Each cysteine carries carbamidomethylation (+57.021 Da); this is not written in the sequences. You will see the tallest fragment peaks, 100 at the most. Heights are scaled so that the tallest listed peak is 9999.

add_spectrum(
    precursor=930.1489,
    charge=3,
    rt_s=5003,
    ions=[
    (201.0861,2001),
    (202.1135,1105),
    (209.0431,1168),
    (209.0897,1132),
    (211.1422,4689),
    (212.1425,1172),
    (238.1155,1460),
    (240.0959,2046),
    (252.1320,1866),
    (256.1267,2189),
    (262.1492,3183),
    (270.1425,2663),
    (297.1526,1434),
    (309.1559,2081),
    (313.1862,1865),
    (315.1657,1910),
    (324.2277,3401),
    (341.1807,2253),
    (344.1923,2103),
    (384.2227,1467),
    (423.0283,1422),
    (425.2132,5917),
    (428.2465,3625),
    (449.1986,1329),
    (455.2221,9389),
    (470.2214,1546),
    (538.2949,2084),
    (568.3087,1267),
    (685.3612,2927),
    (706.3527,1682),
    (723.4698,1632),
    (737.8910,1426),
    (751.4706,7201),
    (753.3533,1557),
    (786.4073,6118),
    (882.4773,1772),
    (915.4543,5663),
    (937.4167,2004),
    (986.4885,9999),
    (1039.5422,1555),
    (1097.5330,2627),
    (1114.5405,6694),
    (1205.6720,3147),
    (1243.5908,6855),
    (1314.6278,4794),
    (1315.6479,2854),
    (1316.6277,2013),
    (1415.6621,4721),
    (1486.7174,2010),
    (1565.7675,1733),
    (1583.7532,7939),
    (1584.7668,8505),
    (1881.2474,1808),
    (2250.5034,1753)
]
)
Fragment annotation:
201.0861	internal AE
211.1422	internal LP
238.1155	internal PAS-H2O
252.1320	internal PAT-H2O
256.1267	internal PAS
262.1492	y2
270.1425	internal PAT
297.1526	b3-H2O
315.1657	b3
324.2277	internal LPI
341.1807	internal PATA
425.2132	y3
428.2465	b4
449.1986	internal AETF
455.2221	internal PASAQ
470.2214	internal PATAE
538.2949	y4
685.3612	y5
723.4698	a7
751.4706	b7
786.4073	y6
915.4543	y7
986.4885	y8
1097.5330	y9-NH3
1114.5405	y9
1205.6720	b12
1243.5908	y10
1314.6278	y11
1415.6621	y12
1486.7174	y13
1565.7675	y14-H2O
1583.7532	y14
1584.7668	y14 isotope
Candidate: GKELPILPASAQPATAEQAETFIYSR
Confidence in the match: 99%
Elemental formula: C125H198N32O40
Calculated mass: 2787.4443 Da
Mass error: -7.0 ppm
Matched intensity: 79%
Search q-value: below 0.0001
Protein match: Uncharacterized protein (NITMOv2_4347, A0A0K2GID2)
Protein's organism: Nitrospira moscoviensis
Neutral mass: 2787.425 Da
Order not fixed by the main ion series: G1-E3, P5-L7, P8-Q12, S25-R26

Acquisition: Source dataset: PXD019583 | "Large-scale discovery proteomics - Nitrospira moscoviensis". Biological source: Nitrospira moscoviensis. Recorded for this sample: run type: fraction series; strain: M-1; genome: NZ_CP011801.1; material: cells; medium: NOB mineral salts medium with nitrite; setting: membrane bioreactor, steady state; extract: soluble protein fraction, high pH reversed-phase fractionated; fraction: high pH fraction 8. Digest: trypsin. Instrument used: Q Exactive.